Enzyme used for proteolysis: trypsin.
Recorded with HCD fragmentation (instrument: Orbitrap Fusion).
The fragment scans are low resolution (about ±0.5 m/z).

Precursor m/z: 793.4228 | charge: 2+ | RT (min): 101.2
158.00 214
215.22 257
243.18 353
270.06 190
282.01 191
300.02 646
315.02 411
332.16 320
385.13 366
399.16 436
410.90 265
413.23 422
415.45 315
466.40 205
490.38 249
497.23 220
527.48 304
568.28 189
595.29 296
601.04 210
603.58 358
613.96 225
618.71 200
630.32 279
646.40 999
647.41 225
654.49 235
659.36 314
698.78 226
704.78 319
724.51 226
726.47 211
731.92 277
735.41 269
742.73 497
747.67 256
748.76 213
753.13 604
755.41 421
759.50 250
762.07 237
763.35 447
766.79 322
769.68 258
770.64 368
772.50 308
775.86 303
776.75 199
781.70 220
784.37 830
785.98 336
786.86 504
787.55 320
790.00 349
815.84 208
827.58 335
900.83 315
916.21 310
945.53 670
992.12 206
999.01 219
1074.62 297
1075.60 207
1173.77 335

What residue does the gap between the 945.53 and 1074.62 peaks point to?
It works out to 129.09, which fits glutamate (E) (residue mass 129.04).

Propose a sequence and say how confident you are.
LEGLVEWLGAWQGK
Confidence in the match: 99%

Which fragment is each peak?
215.22 is a2, 243.18 is b2, 282.01 is b3-H2O, 300.02 is b3, 332.16 is y3, 413.23 is b4, 646.40 is y6, 647.41 is y6 13C, 759.50 is y7, 784.37 is parent-H2O^2+, 827.58 is b7, 945.53 is y8, 1074.62 is y9, 1075.60 is y9 13C, 1173.77 is y10

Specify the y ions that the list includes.
y3, y6, y7, y8, y9 and y10.

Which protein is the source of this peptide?
Nicotinate-nucleotide--dimethylbenzimidazole phosphoribosyltransferase (cobU, A0A2N9AX16), residues 50 to 63 (other genes whose proteins hold it: 1).

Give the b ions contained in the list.
b2, b3, b4 and b7.